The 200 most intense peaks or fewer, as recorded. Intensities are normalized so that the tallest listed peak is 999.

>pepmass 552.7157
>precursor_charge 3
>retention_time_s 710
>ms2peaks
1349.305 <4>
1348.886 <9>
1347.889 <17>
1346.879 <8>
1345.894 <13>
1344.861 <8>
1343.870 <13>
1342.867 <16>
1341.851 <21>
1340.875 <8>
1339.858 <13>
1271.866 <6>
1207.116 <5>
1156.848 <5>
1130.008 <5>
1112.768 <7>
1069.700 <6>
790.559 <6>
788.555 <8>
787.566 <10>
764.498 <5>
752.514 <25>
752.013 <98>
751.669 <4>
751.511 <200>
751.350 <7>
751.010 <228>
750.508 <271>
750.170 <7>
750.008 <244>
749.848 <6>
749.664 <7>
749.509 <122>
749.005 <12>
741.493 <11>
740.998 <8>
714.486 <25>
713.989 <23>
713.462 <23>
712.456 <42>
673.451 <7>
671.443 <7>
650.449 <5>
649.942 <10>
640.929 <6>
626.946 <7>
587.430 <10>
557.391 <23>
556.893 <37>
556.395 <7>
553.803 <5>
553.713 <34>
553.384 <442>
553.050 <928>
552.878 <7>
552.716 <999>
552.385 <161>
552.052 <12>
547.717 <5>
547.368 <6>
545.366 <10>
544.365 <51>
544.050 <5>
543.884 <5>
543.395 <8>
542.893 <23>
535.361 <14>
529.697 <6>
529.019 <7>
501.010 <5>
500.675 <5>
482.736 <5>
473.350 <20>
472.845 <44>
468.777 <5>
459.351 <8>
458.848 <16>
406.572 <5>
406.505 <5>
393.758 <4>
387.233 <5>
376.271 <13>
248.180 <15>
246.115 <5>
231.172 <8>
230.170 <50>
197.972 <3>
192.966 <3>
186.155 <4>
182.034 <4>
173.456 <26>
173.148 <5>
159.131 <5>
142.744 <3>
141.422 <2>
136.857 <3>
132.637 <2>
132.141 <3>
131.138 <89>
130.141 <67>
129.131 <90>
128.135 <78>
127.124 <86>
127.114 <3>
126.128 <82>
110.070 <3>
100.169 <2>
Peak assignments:
ion	m/z
y1 +K(+229.16)	376.271
y3 +PA	544.365
y5 +PA	712.456
y6 +K(+229.16)	1069.700
y6²⁺	535.361
b1 +(+229.16)-K(+229.16)	587.430
b2²⁺ +K(+229.16)	472.845
b4 +PA	1112.768
b4²⁺	556.893
b6²⁺ +PA	640.929
precursor³⁺	552.716
whole tag	230.170
reporter	126.128
reporter	127.124
reporter	128.135
reporter	129.131
reporter	130.141
reporter	131.138
reporter isotope	132.141
whole tag isotope	231.172
b2²⁺ isotope	473.350
y3 isotope	545.366
precursor³⁺ isotope	553.050
precursor³⁺ 2nd isotope	553.384
b4²⁺ isotope	557.391
y5 isotope	713.462
Likeliest peptide: (+229.16)-K(+229.16)K(+229.16)PAPAK(+229.16)
Confidence: strong
Could also be: none
Mods: a TMT 6/10/11-plex tag on the N-terminus, a TMT 6/10/11-plex tag on K1, a TMT 6/10/11-plex tag on K2 and a TMT 6/10/11-plex tag on K7; Formula: C66[13C]16H142N14[15N]4O16; Precursor error: -1.0 ppm; Share of listed intensity explained: 62%; Bond coverage: 4 of 6; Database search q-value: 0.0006; Stretches of unproven order: P3-A4, P5-A6

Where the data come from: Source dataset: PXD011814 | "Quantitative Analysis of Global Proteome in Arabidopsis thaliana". Species sampled: Arabidopsis thaliana. Proteolysis: trypsin. The instrument in this experiment was Q Exactive; ions were fragmented by HCD.